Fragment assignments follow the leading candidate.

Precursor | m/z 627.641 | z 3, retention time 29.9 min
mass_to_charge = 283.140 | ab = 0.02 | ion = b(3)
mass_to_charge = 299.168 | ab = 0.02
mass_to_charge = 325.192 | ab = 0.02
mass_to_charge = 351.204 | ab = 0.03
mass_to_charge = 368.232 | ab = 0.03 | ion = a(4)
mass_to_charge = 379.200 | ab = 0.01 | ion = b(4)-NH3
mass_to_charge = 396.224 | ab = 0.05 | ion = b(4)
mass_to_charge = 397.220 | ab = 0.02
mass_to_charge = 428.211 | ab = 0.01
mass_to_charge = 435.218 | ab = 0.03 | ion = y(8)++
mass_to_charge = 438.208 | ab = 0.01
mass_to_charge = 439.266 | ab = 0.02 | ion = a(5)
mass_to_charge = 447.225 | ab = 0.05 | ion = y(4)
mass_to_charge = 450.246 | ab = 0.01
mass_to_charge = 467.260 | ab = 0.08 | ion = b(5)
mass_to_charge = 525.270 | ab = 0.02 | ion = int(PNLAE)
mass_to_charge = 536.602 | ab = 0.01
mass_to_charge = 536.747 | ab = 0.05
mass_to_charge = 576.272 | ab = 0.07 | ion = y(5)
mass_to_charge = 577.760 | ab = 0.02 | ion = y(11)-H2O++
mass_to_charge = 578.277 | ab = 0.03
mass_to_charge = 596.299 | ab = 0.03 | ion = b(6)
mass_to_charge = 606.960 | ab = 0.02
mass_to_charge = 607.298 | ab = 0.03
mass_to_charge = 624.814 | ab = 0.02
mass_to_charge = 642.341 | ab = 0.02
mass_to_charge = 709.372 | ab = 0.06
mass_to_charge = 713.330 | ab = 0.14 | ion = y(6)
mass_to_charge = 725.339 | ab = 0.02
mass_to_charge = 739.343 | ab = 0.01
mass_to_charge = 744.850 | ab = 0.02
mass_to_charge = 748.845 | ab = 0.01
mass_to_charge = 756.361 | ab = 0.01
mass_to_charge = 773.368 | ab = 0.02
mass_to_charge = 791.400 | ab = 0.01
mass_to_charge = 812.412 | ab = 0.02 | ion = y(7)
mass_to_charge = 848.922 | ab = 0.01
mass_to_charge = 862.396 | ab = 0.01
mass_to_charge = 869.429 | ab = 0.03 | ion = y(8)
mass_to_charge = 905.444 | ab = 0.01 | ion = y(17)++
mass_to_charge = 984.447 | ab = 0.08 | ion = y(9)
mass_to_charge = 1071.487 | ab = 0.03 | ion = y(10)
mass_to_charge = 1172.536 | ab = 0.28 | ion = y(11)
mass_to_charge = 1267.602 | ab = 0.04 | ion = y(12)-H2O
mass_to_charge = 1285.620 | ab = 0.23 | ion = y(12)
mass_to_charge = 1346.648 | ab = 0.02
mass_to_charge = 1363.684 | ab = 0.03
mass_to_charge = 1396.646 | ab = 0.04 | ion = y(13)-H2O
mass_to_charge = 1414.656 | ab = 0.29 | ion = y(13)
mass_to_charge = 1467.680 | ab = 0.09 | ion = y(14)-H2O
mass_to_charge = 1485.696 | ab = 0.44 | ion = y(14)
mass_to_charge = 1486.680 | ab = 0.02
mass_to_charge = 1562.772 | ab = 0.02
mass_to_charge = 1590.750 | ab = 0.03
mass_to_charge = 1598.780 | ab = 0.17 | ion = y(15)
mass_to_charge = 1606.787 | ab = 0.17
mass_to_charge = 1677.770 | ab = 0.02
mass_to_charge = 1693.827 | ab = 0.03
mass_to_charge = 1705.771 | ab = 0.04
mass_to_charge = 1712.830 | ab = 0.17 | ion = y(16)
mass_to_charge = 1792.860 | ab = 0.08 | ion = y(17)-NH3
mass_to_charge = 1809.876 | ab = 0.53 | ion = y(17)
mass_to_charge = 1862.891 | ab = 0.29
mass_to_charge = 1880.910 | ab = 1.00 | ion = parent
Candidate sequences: {"APNLAELTSN[Deamidated]GVHEGTNR": 0.99}
Modifications: deamidation on N10 | Chemical formula: C77H125N25O30 | Calculated mass: 1879.9024 Da | Bonds covered: 14 of 17 | Order taken from the database: G15-R18

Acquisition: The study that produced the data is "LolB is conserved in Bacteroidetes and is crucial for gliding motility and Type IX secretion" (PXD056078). The sample comes from Flavobacterium johnsoniae. The protein sample was treated with trypsin for digestion. Mass spectrometer: timsTOF Pro.